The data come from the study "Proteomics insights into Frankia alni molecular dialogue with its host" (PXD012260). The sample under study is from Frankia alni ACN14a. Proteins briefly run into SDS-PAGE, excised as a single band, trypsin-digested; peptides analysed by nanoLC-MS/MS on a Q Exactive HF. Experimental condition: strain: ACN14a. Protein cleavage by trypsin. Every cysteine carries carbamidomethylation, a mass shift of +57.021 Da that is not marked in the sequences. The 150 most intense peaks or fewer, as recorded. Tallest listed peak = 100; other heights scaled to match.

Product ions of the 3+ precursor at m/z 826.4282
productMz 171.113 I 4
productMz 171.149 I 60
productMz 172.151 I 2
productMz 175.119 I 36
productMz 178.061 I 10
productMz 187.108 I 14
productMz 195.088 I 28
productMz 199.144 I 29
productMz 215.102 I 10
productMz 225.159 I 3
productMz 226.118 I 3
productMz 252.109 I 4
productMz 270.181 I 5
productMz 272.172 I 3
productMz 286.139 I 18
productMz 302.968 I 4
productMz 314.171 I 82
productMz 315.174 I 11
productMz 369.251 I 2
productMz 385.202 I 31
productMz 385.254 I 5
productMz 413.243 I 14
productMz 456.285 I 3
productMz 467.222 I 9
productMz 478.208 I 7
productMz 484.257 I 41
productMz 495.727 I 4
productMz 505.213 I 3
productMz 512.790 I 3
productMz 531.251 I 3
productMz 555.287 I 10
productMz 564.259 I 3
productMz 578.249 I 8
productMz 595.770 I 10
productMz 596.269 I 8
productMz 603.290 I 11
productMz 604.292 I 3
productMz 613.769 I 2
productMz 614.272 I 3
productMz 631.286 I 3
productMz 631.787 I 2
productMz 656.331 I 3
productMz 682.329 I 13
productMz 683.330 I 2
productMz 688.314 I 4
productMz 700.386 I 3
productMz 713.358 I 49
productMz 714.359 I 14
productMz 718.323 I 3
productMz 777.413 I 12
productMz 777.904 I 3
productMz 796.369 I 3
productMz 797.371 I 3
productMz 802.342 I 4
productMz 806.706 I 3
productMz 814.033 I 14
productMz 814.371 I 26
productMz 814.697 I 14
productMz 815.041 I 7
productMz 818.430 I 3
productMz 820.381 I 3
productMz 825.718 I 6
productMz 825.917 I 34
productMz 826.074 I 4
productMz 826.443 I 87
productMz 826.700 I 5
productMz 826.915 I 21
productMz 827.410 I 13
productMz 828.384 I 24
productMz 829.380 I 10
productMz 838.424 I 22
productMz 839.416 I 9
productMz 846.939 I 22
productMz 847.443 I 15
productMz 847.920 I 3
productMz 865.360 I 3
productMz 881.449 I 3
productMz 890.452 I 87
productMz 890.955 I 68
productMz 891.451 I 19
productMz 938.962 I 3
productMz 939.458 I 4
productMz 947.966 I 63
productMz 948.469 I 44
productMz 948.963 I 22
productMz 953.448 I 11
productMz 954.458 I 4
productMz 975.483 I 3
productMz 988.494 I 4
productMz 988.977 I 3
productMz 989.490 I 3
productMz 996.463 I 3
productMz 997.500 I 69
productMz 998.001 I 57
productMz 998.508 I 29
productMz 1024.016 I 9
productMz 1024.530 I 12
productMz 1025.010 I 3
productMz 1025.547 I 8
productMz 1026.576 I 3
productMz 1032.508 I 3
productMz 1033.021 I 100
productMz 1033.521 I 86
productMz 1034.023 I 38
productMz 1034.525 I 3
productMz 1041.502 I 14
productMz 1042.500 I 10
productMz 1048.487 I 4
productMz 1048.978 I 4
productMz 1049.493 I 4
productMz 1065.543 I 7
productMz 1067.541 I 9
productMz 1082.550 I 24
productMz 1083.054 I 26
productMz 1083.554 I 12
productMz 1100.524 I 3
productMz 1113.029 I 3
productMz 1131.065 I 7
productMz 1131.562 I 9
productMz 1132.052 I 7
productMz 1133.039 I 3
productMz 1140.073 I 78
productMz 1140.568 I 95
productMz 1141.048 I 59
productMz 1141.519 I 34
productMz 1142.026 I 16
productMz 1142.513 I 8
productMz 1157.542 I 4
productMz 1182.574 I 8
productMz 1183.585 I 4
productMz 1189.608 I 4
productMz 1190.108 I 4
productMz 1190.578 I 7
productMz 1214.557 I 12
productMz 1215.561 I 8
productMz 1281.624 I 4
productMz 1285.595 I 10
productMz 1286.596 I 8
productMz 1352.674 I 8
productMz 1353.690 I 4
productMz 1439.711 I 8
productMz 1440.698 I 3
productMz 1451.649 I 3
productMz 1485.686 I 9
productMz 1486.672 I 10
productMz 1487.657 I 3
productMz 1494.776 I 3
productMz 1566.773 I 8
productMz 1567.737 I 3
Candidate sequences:
  VVDVAVDSPRPTTVGGVDGTAPPDR 0.99
Molecular formula: C105H173N31O38
Calculated monoisotopic mass: 2476.2558 Da
Bond coverage: 15 of 24
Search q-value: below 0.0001
Protein match: Nicotinate-nucleotide--dimethylbenzimidazole phosphoribosyltransferase (cobT, Q0RFG3)
Protein's organism: Frankia alni
Neutral mass: 2476.263 Da
Order taken from the database: A5-V6, P9-R10, P11-V14, G15-V17, P22-D24
Peak assignments:
171.113 int. VA
171.149 a2
172.151 a2 M+1
175.119 y1
187.108 int. VD-CO
199.144 b2
215.102 int. VD
270.181 int. VAV
286.139 int. DVA
314.171 b3
315.174 b3 M+1
413.243 b4
467.222 y4-NH3
484.257 y4
555.287 y5
656.331 y6
713.358 y7
714.359 y7 M+1
828.384 y8
829.380 y8 M+1
838.424 y17-NH3(2+)
846.939 y17(2+)
847.443 y17(2+) M+1
881.449 y18-H2O(2+)
890.452 y18(2+)
890.955 y18(2+) M+1
891.451 y18(2+) M+2
938.962 y19-H2O(2+)
939.458 y19-H2O(2+) M+1
947.966 y19(2+)
948.469 y19(2+) M+1
948.963 y19(2+) M+2
988.977 y20-NH3(2+)
1024.016 y21-H2O(2+)
1033.021 y21(2+)
1033.521 y21(2+) M+1
1034.023 y21(2+) M+2
1034.525 y21(2+) M+3
1041.502 y11
1042.500 y11 M+1
1082.550 y22(2+)
1083.054 y22(2+) M+1
1083.554 y22(2+) M+2
1131.065 y23-H2O(2+)
1131.562 y23-H2O(2+) M+1
1140.073 y23(2+)
1140.568 y23(2+) M+1
1189.608 y24(2+)
1190.108 y24(2+) M+1
1439.711 y15